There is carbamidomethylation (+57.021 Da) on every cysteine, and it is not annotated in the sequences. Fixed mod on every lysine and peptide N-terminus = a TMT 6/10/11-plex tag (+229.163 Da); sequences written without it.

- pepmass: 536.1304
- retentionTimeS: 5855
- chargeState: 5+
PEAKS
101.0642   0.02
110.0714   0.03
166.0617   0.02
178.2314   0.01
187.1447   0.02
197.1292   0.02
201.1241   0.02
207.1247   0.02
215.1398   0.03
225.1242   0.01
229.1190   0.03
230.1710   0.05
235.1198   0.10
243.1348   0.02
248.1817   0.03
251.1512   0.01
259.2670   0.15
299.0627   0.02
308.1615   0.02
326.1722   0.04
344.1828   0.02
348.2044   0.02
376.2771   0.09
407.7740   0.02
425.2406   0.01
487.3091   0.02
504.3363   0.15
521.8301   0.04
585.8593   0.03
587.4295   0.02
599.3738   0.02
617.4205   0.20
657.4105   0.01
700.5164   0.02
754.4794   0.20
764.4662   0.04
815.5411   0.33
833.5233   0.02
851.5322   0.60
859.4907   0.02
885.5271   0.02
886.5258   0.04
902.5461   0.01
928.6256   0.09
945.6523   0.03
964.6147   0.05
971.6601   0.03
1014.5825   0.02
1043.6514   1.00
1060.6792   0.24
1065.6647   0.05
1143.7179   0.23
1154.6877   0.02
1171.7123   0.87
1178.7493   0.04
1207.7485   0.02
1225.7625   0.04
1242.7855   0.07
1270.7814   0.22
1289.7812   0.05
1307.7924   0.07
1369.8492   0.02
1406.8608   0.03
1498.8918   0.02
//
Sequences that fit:
* KLDLDQVVELTLPHLQK 99%
Modifications: only the fixed ones
Elemental formula: C114[13C]12H213N26[15N]3O33
Error: -1.4 ppm
From protein: Glutamate--tRNA ligase (gltX, P22250)
Organism: Bacillus subtilis
Measured neutral mass: 2675.616 Da
Residues the ladder does not order: none
Fragment annotation: {"y1": 376.2771, "y2": 504.3363, "y3": 617.4205, "y4": 754.4794, "y5": 851.5322, "y6": 964.6147, "y7": 1065.6647, "y8": 1178.7493, "y9": 1307.7924, "y10": 1406.8608, "b1": 587.4295, "b2": 700.5164, "b3": 815.5411, "b4": 928.6256, "b5": 1043.6514, "b6": 1171.7123, "b7": 1270.7814, "b8": 1369.8492, "b9": 1498.8918, "y2-17": 487.3091, "y9-18": 1289.7812, "b6-17": 1154.6877, "a6": 1143.7179, "a7": 1242.7855, "internal LT-28": 187.1447, "internal LT-18": 197.1292, "internal LD-28": 201.1241, "internal PH-28": 207.1247, "internal LT": 215.1398, "internal EL-18": 225.1242, "internal LD": 229.1190, "internal PH": 235.1198, "internal EL": 243.1348, "internal HL": 251.1512, "internal ELT-18": 326.1722, "internal ELT": 344.1828, "internal LPH": 348.2044, "immonium H": 110.0714, "intact tag": 230.1710}

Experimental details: The sample was prepared from Bacillus subtilis PY79. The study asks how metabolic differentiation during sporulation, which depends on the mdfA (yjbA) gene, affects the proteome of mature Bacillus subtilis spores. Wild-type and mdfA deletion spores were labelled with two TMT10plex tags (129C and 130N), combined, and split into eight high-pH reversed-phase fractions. The sample: strain: PY79; material: mature spores; extract: high pH reversed-phase peptide fraction; fraction: 7. Protease for the digest: trypsin. The data come from Orbitrap Fusion.